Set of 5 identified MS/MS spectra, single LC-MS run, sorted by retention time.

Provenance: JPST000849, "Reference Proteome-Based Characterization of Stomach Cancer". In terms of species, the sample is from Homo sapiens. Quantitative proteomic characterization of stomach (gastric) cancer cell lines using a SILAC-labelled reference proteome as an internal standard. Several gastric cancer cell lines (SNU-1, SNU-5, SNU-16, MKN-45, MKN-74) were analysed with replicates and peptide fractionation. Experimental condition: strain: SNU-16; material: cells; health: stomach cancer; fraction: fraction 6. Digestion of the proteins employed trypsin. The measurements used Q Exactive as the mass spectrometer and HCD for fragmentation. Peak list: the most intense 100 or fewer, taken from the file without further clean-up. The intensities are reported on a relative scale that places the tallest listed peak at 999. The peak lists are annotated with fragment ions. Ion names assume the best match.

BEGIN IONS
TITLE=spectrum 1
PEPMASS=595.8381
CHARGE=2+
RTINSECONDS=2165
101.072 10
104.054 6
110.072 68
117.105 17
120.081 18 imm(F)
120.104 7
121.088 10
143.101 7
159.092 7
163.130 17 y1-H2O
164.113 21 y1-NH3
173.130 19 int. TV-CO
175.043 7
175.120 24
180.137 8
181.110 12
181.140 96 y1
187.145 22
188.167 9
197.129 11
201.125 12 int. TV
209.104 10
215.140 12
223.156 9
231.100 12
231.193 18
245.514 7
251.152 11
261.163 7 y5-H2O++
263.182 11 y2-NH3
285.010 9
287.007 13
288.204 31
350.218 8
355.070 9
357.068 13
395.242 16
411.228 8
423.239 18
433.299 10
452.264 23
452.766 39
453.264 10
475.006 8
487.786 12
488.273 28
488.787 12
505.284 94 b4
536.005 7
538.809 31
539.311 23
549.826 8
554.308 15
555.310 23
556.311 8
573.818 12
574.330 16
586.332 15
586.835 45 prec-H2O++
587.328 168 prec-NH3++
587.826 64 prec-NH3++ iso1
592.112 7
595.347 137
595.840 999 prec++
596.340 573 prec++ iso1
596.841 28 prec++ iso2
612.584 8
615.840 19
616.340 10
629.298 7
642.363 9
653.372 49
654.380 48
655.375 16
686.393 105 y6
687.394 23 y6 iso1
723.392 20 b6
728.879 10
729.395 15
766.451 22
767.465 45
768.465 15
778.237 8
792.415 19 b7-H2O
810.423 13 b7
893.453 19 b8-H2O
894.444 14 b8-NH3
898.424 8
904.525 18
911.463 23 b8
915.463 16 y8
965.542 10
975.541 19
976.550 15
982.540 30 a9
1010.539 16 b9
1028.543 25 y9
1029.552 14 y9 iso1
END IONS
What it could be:
* R[Label:13C(6)]LNDFASTVR[Label:13C(6)]	secure, 99%

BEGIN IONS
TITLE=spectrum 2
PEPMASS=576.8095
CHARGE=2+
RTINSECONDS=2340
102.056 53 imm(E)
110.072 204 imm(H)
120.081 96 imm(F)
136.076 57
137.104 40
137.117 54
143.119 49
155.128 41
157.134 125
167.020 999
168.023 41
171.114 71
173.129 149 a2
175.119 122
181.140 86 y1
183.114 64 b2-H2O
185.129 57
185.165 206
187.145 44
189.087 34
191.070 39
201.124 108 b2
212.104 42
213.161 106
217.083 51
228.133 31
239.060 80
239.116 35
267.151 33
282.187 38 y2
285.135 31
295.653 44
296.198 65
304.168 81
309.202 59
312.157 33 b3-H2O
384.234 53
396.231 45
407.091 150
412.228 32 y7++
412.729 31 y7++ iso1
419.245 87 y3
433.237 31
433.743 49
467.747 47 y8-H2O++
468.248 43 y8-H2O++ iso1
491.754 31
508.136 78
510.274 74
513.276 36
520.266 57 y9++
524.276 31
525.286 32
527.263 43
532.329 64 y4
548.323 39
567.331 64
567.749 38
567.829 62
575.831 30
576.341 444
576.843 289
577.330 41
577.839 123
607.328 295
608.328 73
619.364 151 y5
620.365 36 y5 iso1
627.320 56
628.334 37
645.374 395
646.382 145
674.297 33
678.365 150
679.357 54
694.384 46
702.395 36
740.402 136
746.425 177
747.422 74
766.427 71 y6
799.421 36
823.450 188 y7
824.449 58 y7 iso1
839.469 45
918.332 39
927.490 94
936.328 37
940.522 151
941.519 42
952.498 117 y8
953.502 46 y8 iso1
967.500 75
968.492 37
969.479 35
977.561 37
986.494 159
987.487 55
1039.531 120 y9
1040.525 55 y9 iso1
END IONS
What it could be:
* LSEGFSIHTR[Label:13C(6)]	secure, 99%

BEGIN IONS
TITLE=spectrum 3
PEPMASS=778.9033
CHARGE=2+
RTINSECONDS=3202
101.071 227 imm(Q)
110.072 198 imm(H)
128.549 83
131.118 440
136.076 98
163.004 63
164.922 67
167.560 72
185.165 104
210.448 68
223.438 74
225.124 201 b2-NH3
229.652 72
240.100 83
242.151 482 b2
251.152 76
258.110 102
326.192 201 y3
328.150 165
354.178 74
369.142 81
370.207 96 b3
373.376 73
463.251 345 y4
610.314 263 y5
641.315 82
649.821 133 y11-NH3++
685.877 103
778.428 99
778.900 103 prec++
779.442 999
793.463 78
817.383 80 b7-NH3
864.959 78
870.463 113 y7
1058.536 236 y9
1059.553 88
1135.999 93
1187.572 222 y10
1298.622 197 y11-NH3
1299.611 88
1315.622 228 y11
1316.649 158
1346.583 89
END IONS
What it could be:
* LQQESTFLFHGNK[Label:13C(6)15N(2)]	secure, 99%

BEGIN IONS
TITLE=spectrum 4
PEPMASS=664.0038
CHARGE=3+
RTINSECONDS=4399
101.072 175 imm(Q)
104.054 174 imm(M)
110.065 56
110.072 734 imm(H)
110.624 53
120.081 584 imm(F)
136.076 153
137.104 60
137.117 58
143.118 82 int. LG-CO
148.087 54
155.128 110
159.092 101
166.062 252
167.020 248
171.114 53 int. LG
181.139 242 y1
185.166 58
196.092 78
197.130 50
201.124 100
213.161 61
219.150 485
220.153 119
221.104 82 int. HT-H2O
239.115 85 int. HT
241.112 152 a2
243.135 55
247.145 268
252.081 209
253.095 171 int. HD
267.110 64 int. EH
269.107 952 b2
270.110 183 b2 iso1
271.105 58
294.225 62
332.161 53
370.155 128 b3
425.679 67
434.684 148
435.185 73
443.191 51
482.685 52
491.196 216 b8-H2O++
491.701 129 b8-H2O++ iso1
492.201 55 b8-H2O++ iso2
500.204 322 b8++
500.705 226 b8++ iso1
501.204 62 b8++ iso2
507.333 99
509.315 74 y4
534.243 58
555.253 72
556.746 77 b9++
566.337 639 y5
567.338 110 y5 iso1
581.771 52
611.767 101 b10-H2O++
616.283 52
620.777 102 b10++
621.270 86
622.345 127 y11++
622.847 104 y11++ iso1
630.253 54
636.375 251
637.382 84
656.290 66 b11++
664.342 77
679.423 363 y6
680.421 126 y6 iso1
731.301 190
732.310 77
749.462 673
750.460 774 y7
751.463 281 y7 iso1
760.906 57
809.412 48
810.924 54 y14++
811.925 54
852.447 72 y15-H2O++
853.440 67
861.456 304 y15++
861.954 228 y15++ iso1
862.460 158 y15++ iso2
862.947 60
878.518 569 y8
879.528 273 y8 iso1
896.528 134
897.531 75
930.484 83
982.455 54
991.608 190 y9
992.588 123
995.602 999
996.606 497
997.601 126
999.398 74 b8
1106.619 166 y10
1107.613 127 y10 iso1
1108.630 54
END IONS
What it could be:
* MHTTFEHDIQALGTQVR[Label:13C(6)]	secure, 99%

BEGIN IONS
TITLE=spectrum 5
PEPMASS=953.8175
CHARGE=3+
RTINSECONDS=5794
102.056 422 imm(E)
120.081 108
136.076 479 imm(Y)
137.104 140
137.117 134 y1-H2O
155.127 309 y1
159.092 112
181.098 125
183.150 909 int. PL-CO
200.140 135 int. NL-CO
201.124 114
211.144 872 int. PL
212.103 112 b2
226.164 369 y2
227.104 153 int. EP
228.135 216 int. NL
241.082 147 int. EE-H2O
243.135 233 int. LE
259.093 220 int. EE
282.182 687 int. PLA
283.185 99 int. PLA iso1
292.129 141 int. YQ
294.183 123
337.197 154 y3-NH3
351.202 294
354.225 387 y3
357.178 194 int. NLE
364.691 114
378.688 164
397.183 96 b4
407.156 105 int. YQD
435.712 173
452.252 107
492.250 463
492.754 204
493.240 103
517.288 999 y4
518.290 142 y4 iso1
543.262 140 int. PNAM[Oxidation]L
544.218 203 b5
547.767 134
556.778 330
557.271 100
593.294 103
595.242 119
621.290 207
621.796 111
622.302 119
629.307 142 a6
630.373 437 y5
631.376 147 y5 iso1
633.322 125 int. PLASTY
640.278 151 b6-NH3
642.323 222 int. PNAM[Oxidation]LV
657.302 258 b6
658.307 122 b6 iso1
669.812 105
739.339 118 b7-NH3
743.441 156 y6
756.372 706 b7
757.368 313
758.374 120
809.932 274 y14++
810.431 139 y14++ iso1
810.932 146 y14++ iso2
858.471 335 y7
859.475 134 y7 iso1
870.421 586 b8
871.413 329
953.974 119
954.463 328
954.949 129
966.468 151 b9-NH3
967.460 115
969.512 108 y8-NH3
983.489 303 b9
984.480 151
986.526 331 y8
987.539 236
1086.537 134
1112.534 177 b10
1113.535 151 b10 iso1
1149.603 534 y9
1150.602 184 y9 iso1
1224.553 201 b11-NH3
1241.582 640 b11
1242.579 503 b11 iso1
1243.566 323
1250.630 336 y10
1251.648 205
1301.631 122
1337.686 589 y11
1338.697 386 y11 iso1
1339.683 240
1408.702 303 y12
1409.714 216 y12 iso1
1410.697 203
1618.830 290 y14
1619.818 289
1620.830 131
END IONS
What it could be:
* NPNAM[Oxidation]LVNLEEPLASTYQDILYQAK[Label:13C(6)15N(2)]	probable, 95%